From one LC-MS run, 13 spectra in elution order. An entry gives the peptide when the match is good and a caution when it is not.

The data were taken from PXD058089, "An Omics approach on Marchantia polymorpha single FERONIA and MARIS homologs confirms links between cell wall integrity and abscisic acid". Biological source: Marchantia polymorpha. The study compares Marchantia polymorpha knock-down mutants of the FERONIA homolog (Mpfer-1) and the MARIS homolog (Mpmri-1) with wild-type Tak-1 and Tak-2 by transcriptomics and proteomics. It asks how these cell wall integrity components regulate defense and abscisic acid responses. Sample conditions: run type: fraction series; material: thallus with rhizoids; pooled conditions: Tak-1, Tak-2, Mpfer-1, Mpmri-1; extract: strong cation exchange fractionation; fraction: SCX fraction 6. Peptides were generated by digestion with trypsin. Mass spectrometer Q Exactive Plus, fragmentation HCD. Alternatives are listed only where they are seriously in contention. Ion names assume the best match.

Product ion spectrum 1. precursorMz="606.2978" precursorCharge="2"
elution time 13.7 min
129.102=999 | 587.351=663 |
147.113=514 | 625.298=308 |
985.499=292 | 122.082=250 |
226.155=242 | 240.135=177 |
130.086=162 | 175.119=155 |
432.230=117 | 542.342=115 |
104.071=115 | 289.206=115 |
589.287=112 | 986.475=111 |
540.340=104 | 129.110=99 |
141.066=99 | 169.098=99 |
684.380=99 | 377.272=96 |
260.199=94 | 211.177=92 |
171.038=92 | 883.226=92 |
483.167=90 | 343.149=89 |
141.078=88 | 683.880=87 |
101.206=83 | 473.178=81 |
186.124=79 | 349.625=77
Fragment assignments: no ion series assigned
Candidate peptides: no peptide assigned

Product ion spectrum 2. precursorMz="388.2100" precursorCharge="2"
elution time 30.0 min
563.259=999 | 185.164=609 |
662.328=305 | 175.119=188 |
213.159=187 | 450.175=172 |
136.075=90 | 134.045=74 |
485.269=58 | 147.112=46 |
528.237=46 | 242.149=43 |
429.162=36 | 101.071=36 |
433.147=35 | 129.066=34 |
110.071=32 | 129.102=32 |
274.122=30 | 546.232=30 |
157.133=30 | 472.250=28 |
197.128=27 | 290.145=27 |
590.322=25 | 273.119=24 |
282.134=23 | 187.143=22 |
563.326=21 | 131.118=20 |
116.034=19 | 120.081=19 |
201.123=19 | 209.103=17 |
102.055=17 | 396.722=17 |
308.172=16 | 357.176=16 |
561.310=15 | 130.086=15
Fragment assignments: no ion series assigned
Candidate peptides: none found

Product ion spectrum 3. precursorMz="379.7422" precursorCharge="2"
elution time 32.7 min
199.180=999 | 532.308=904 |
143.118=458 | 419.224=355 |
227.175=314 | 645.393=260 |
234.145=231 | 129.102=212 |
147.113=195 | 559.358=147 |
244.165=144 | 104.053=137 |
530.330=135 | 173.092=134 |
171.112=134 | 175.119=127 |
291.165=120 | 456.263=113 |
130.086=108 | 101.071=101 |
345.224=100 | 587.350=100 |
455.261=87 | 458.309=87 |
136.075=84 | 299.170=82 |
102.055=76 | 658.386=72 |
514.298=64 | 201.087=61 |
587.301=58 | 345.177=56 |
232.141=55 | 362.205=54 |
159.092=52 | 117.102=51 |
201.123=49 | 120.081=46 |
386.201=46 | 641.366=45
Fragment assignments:
mz,ion
147.113,y1 +K
234.145,y2 +S
362.205,y3 +Q
419.224,y4 +G
532.308,y5 +L
645.393,y6 +L
227.175,b2 +LL
129.102,y1-H2O
130.086,y1-NH3
345.177,y3-NH3
514.298,y5-H2O
199.180,a2
143.118,int. LG-CO
171.112,int. LG
299.170,int. LGQ
386.201,int. LGQS
101.071,imm Q
Candidate peptides:
  LLLGQSK, probability 95%
Modified residues: none | Formula: C34H63N9O10 | Theoretical neutral mass: 757.4698 Da | Error: +0.1 ppm | Explained intensity: 69%

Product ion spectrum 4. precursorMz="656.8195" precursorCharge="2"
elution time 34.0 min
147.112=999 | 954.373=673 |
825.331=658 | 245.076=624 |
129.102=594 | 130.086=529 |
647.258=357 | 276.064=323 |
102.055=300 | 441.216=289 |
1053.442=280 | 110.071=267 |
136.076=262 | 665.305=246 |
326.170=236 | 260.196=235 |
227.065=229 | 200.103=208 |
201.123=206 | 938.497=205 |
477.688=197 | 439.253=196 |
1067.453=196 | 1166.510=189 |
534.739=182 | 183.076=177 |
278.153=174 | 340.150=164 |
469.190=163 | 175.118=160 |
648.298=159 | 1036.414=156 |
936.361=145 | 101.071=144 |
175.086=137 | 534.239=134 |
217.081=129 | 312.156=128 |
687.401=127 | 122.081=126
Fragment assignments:
mz,ion
147.112,y1 +K
260.196,y2 +I
687.401,y6
938.497,y8 +NH
276.064,b2 +DC[+57.0215]
954.373,b8
477.688,b8++
1053.442,b9 +V
1166.510,b10 +I
129.102,y1-H2O
130.086,y1-NH3
936.361,b8-H2O
1036.414,b9-NH3
648.298,parent-NH3++
101.071,imm Q
102.055,imm E
110.071,imm H
Candidate peptides:
  DC[+57.0215]VNHAEQVIK, probability 85%
Modified residues: carbamidomethylation on C2 | Formula: C54H89N17O19S | Theoretical neutral mass: 1311.6241 Da | Error: +0.2 ppm | Explained intensity: 51%

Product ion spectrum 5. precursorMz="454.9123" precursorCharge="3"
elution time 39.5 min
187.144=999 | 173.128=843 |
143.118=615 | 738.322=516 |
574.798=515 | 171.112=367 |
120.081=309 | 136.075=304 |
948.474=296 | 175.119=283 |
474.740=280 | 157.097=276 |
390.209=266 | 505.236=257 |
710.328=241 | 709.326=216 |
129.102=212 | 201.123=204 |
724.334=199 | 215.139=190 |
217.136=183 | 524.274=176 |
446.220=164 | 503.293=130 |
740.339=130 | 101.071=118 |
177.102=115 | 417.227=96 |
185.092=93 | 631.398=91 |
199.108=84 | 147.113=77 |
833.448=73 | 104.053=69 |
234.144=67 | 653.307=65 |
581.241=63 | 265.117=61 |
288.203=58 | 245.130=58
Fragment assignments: no ion series assigned
Candidate peptides: no peptide assigned

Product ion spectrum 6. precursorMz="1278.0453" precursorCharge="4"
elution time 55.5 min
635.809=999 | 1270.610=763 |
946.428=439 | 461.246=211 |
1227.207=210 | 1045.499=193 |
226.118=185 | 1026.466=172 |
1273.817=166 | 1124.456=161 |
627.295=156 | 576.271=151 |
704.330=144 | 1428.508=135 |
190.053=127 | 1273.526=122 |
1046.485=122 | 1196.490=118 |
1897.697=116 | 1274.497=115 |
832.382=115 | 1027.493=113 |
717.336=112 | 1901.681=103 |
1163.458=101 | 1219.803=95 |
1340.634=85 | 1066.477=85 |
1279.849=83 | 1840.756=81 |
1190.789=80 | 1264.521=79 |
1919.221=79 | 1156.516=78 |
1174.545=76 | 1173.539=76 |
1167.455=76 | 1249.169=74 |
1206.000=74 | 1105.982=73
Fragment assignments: no ion series assigned
Candidate peptides: not identified

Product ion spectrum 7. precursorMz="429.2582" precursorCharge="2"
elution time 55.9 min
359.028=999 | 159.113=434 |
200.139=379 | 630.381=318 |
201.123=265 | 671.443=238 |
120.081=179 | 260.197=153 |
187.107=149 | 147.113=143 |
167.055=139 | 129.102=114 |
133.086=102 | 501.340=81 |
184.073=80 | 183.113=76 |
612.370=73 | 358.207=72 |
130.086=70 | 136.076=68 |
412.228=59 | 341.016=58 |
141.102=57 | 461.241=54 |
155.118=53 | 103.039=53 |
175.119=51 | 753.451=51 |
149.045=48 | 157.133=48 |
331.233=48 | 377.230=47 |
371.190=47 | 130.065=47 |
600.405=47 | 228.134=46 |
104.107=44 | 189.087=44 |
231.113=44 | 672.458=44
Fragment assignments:
mz,ion
147.113,y1 +K
260.197,y2 +L
331.233,y3 +A
501.340,y5 +GL
630.381,y6 +E
228.134,b2 +NI
129.102,y1-H2O
130.086,y1-NH3
612.370,y6-H2O
200.139,a2
371.190,int. EGLA
Candidate peptides:
  NIEGLALK, probability 85%
Modified residues: none | Formula: C38H68N10O12 | Theoretical neutral mass: 856.5018 Da | Error: +0.0 ppm | Explained intensity: 29%

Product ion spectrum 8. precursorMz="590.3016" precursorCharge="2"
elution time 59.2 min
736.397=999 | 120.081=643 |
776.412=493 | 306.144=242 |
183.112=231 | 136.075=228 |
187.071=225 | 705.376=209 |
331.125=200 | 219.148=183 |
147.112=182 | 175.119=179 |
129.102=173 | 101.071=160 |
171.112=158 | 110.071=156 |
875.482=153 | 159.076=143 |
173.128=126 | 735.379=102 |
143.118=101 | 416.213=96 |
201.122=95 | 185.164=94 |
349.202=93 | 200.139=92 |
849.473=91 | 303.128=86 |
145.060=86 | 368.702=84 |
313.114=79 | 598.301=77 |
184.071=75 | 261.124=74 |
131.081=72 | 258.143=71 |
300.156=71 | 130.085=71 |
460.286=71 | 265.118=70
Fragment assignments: no ion series assigned
Candidate peptides: unassigned

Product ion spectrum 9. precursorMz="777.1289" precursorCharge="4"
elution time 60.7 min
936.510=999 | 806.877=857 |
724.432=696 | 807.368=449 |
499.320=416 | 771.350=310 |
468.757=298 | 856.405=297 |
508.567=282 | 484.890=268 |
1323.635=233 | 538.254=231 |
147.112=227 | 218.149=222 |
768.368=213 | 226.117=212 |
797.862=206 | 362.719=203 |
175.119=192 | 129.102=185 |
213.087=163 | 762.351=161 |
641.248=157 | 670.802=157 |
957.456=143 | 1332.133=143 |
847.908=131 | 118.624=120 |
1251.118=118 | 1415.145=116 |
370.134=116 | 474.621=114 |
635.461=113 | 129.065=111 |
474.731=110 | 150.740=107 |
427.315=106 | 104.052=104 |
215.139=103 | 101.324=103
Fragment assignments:
mz,ion
147.112,y1 +K
218.149,y2 +A
499.320,y5 +PAI
724.432,y7 +PQ
362.719,y7++
936.510,y9 +PD
468.757,y9++
1323.635,y14
641.248,b6
771.350,b15++
806.877,b16++ +A
538.254,b16+++
856.405,b17++ +V
129.102,y1-H2O
762.351,b15-H2O++
797.862,b16-H2O++
129.065,int. AG
213.087,int. PD
226.117,int. PQ
Candidate peptides:
  HSDSDVKESSTPVTAAVAGGDSAPDPQPAIAK, probability 90%
Modified residues: none | Formula: C130H209N37O51 | Theoretical neutral mass: 3104.4898 Da | Error: -1.1 ppm | Explained intensity: 65%

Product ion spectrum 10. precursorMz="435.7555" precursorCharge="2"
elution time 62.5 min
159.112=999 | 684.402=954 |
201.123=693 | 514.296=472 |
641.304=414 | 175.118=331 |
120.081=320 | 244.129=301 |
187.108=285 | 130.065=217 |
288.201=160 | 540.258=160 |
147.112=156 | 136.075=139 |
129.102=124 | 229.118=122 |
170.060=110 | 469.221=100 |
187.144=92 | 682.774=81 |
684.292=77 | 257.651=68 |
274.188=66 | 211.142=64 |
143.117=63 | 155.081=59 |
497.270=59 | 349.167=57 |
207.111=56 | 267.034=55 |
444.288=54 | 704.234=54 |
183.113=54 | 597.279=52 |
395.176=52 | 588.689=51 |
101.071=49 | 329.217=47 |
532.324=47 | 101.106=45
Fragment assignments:
mz,ion
175.118,y1 +R
288.201,y2 +L
514.296,y4 +PE
257.651,y4++
684.402,y6 +GL
187.108,b2 +SV
244.129,b3 +G
497.270,y4-NH3
159.112,a2
211.142,int. LP
Candidate peptides:
  SVGLPELR, probability 80%

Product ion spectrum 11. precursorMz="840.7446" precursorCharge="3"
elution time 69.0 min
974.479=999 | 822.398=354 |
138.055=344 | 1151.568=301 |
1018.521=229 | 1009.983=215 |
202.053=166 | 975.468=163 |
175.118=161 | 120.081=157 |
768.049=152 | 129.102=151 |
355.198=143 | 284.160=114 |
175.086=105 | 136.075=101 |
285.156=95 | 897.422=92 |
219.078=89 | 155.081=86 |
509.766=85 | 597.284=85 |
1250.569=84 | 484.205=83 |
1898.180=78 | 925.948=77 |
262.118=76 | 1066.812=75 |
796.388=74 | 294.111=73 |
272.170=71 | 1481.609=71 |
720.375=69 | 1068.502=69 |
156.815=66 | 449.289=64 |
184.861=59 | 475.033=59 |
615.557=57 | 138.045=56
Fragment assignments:
mz,ion
175.118,y1 +R
1018.521,y10
509.766,y10++
925.948,y19++
974.479,y20++ +P
1009.983,y21++ +A
1151.568,y24++ +PSV
768.049,y24+++
219.078,b2 +AM[+15.9949]
155.081,b2-CH4SO
284.160,int. PSV
355.198,int. PSVA
120.081,imm F
136.075,imm Y
Candidate peptides:
  AM[+15.9949]PSVAPGPGASGDYKPATGGAIFER, probability 60%

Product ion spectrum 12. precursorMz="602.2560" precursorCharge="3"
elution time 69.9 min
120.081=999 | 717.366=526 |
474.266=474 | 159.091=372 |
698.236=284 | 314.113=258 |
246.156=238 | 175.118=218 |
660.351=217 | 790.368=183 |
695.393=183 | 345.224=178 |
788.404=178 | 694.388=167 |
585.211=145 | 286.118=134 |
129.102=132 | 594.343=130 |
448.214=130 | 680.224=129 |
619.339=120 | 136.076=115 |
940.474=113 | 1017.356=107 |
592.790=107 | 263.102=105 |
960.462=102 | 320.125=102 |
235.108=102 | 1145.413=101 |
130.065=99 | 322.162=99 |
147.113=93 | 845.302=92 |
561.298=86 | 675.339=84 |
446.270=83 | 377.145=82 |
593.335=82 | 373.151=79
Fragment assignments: no ion series assigned
Candidate peptides: unassigned

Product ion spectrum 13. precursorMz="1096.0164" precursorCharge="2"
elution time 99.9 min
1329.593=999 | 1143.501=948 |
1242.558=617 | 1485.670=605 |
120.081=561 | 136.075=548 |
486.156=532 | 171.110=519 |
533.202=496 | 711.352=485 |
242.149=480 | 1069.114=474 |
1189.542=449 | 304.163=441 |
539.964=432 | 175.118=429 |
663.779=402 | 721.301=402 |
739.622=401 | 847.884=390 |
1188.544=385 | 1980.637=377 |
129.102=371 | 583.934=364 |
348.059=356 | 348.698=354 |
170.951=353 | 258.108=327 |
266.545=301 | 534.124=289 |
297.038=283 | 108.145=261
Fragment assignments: no ion series assigned
Candidate peptides: no peptide assigned